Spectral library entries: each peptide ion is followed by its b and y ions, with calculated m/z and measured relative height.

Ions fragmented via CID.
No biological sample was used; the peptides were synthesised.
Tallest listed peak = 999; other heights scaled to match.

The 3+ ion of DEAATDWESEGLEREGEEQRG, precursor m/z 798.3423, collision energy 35
245.077	98	b2
245.124	98	y4++
316.114	140	b3
338.156	7	y6++
360.199	56	y3
387.151	84	b4
488.199	56	b5
489.242	38	y4
545.250	61	y9++
603.226	75	b6
618.284	38	y5
630.302	219	y11++
675.306	75	y6
694.824	18	y12++
738.340	161	y13++
789.305	331	b7
802.861	8	y14++
804.348	9	y7
859.861	24	b15++
888.371	36	b16++
895.901	270	y15++
918.348	40	b8
952.893	19	b17++
953.414	449	y16++
960.449	19	y8
1003.938	999	y17++
1005.380	407	b9
1017.414	30	b18++
1039.457	674	y18++
1074.975	922	y19++
1081.443	13	b19++
1089.492	18	y9
1134.422	23	b10
1139.496	5	y20++
1159.494	6	b20++
1191.444	13	b11
1259.597	2	y11
1304.528	25	b12
1433.570	11	b13
1475.672	2	y13
1589.671	1	b14
1790.794	2	y15

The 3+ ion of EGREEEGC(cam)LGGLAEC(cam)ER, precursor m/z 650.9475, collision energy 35
187.071	3	b2
232.600	4	y3++
297.121	9	y4++
301.132	12	b5++
304.162	23	y2
332.640	17	y5++
343.172	37	b3
365.654	10	b6++
389.182	36	y6++
394.164	22	b7++
417.692	45	y7++
446.203	104	y8++
464.192	197	y3
472.215	50	b4
474.180	72	b8++
502.745	116	y9++
530.722	264	b9++
559.233	224	b10++
587.743	254	b11++
593.235	638	y4
601.258	109	b5
611.271	68	y11++
644.285	114	b12++
664.272	999	y5
675.792	33	y12++
679.804	297	b13++
730.300	73	b6
740.314	16	y13++
744.325	223	b14++
777.356	149	y6
787.322	43	b7
824.341	83	b15++
834.377	283	y7
882.886	25	y15++
888.862	78	b16++
891.399	506	y8
911.396	50	y16++
947.352	89	b8
1004.483	42	y9
1060.436	79	b9
1117.458	38	b10
1164.514	3	y10
1174.479	58	b11
1221.535	2	y11
1287.563	8	b12
1358.600	3	b13
1487.643	1	b14

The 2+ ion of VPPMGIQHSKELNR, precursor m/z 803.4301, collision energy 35
289.162	7	y2
294.181	5	b3
402.246	38	y3
425.222	17	b4
430.726	4	b8++
442.241	5	y7++
474.242	9	b9++
482.243	29	b5
506.270	21	y8++
531.289	42	y4
538.289	4	b10++
591.323	22	y10++
595.327	43	b6
656.843	11	y11++
659.353	26	b12++
659.383	26	y5
705.370	358	y12++
716.374	3	b13++
723.386	46	b7
746.416	114	y6
753.896	999	y13++
860.445	41	b8
883.474	91	y7
947.477	17	b9
1011.533	95	y8
1075.572	24	b10
1124.617	19	y9
1181.639	55	y10
1204.614	17	b11
1312.679	40	y11
1317.698	8	b12
1409.732	196	y12
1431.741	16	b13
1506.785	2	y13

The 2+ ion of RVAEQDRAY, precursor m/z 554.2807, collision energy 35
182.081	85	y1
253.118	68	y2
256.177	9	b2
292.661	12	b5++
327.214	100	b3
350.175	11	b6++
391.177	27	y6++
409.219	999	y3
428.225	728	b7++
456.257	317	b4
463.744	234	b8++
476.230	173	y8++
524.246	154	y4
584.315	130	b5
652.305	207	y5
699.342	986	b6
781.348	30	y6
852.385	140	y7
855.443	3	b7
926.480	6	b8
951.453	146	y8